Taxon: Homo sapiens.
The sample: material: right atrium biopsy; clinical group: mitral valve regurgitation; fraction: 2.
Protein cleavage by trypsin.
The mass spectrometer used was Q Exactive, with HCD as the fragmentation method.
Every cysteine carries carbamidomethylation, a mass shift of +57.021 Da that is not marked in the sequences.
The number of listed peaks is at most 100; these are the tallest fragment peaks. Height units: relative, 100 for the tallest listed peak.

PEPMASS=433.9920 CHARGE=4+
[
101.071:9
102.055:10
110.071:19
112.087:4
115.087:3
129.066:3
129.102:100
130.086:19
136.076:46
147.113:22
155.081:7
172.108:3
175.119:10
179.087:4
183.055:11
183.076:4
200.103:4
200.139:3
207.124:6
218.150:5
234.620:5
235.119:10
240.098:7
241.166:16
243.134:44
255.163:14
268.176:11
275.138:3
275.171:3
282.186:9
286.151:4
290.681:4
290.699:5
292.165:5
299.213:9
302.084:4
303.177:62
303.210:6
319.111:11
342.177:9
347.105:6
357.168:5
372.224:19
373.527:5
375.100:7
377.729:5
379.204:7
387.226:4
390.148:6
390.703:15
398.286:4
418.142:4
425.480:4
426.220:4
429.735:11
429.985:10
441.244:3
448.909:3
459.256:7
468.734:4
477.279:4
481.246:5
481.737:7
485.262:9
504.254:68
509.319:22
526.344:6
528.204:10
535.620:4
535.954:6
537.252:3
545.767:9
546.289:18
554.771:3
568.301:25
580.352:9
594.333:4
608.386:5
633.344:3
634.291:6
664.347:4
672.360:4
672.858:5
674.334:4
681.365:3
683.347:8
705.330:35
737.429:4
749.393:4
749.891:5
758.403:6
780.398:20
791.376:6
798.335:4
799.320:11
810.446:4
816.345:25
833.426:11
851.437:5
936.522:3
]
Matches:
1. KRLQVEQAPHSSPGAK (confidence 0.99)
Modifications: none
Molecular formula: C74H125N25O23
Error: +0.5 ppm
Explained intensity: 45%
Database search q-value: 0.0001
Source protein: Guanosine-3',5'-bis(diphosphate) 3'-pyrophosphohydrolase MESH1 (HDDC3, Q8N4P3)
Residues: 101-116
Protein's organism: Homo sapiens
Identified fragments:
y1	147.113
y2	218.150
y3	275.171
y4	372.224
y5	459.256
y6	546.289
y7	683.347
y7(2+)	342.177
y8	780.398
y8(2+)	390.703
y9	851.437
y9(2+)	426.220
y11(2+)	554.771
y15(3+)	535.620
b3	398.286
b4	526.344
b6(2+)	377.729
b8(2+)	477.279
b10(2+)	594.333
b12(2+)	681.365
b14(2+)	758.403
y1-H2O	129.102
y1-NH3	130.086
y2-H2O	200.139
y5-H2O	441.244
y9-H2O	833.426
y10-H2O(2+)	481.246
y10-NH3(2+)	481.737
y11-H2O(2+)	545.767
b2-NH3	268.176
b4-NH3	509.319
b4-NH3(2+)	255.163
b5-NH3	608.386
b6-NH3	737.429
b8-NH3	936.522
b12-H2O(2+)	672.360
b12-NH3(2+)	672.858
b14-H2O(2+)	749.393
b14-NH3(2+)	749.891
parent-NH3(4+)	429.735
imm(Q)	101.071
imm(E)	102.055
imm(H)	110.071
imm(R-NH3)	112.087
parent-NH3(4+) M+1	429.985
y15(3+) M+1	535.954